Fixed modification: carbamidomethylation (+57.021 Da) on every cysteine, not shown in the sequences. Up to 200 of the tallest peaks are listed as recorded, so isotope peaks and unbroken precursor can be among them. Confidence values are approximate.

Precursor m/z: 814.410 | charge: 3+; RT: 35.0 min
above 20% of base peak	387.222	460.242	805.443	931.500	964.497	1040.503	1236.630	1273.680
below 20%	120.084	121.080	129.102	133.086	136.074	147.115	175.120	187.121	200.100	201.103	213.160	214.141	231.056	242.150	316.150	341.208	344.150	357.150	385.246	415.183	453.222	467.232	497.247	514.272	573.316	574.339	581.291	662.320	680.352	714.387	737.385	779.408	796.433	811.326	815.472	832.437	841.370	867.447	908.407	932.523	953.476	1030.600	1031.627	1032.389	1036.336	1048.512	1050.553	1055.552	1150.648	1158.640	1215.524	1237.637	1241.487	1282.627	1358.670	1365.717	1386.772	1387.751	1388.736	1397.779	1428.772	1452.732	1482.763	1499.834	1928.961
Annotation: y1 +R (175.120); y5 (574.339); y6 +Y (737.385); y8 +SE (953.476); y9 +S (1040.503); y11 +PV (1236.630); y17^2+ (964.497); b3 +DDI (344.150); b4 +A (415.183); b15-H2O^2+ (779.408); a3 (316.150); Imm-Y (136.074); y11 M+1 (1237.637)
Interpretation: DDIAVYEALSKPVSSEYVNVSR
Match confidence: 0.90
Modified residues: none
Monoisotopic mass: 2440.2122 Da
Intensity explained: 29%
Protein match: Elongation factor 1-delta-like isoform X1 (E5676_scaffold248G004630, A0A5A7UL72)
Position in protein: 35-56
Taxon: Cucumis melo

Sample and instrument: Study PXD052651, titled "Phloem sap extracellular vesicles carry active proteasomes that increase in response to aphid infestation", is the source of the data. Organism: Cucumis melo var. momordica. Experimental condition: material: phloem sap extracellular vesicles. The digesting enzyme was trypsin. The data come from TripleTOF 5600.